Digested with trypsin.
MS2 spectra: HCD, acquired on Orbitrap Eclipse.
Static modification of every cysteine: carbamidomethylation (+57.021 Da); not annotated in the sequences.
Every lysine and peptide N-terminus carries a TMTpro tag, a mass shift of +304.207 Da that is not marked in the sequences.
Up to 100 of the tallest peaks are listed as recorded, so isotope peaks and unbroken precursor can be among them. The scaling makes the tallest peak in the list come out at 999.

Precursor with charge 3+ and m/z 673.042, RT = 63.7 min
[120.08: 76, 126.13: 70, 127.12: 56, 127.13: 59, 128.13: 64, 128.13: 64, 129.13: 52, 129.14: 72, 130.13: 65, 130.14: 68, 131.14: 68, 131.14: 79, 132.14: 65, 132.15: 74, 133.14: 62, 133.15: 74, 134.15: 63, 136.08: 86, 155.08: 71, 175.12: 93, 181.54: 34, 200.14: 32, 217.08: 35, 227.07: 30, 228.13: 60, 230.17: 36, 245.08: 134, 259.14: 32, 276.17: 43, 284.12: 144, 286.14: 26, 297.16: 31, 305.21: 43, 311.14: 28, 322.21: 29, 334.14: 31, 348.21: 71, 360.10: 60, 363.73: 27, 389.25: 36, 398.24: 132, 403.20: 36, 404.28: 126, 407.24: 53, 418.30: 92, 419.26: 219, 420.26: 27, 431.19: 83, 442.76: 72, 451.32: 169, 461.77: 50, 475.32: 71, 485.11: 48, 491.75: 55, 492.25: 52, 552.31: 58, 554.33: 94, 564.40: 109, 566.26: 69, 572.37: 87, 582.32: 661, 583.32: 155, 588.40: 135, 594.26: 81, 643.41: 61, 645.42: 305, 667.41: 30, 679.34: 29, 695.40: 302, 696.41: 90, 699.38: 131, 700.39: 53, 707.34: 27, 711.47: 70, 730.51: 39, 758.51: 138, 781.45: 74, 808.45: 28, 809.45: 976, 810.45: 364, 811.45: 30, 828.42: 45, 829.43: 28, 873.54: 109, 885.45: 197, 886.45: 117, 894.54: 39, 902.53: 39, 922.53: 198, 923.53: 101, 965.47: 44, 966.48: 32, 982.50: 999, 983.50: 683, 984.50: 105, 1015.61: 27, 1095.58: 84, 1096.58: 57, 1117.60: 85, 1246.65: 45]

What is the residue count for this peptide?
The peptide has 14 residues.

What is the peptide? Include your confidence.
NYLNILPGEFYITR
Chance of being right: 0.99
Runners-up: none found

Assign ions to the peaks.
120.08 = imm. F | 126.13 = reporter ion | 127.12 = reporter ion | 127.13 = reporter ion | 128.13 = reporter ion | 128.13 = reporter ion | 129.13 = reporter ion | 129.14 = reporter ion | 130.13 = reporter ion | 130.14 = reporter ion | 131.14 = reporter ion | 131.14 = reporter ion | 132.14 = reporter ion | 132.15 = reporter ion | 133.14 = reporter ion | 133.15 = reporter ion | 134.15 = reporter ion | 136.08 = imm. Y | 155.08 = int PG | 175.12 = y1 | 200.14 = int LN-CO | 228.13 = int LN | 259.14 = y2-NH3 | 276.17 = y2 | 284.12 = int PGE | 305.21 = intact tag | 311.14 = int FY | 334.14 = int GEF | 389.25 = y3 | 419.26 = b1 | 420.26 = b1 iso1 | 431.19 = int PGEF | 491.75 = y8^2 | 492.25 = y8^2 iso1 | 552.31 = y4 | 554.33 = a2 | 582.32 = b2 | 583.32 = b2 iso1 | 594.26 = int PGEFY | 667.41 = a3 | 695.40 = b3 | 696.41 = b3 iso1 | 699.38 = y5 | 700.39 = y5 iso1 | 707.34 = int PGEFYI | 781.45 = a4 | 809.45 = b4 | 810.45 = b4 iso1 | 811.45 = b4 iso2 | 828.42 = y6 | 829.43 = y6 iso1 | 885.45 = y7 | 886.45 = y7 iso1 | 894.54 = a5 | 922.53 = b5 | 923.53 = b5 iso1 | 965.47 = y8-NH3 | 966.48 = y8-NH3 iso1 | 982.50 = y8 | 983.50 = y8 iso1 | 984.50 = y8 iso2 | 1095.58 = y9 | 1096.58 = y9 iso1

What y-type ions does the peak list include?
y1, y2, y3, y4, y5, y6, y7, y8 and y9.

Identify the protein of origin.
FERRY endosomal RAB5 effector complex subunit 3 (Ferry3, Q91YN0), residues 406 to 419 (other genes whose proteins hold it: 1).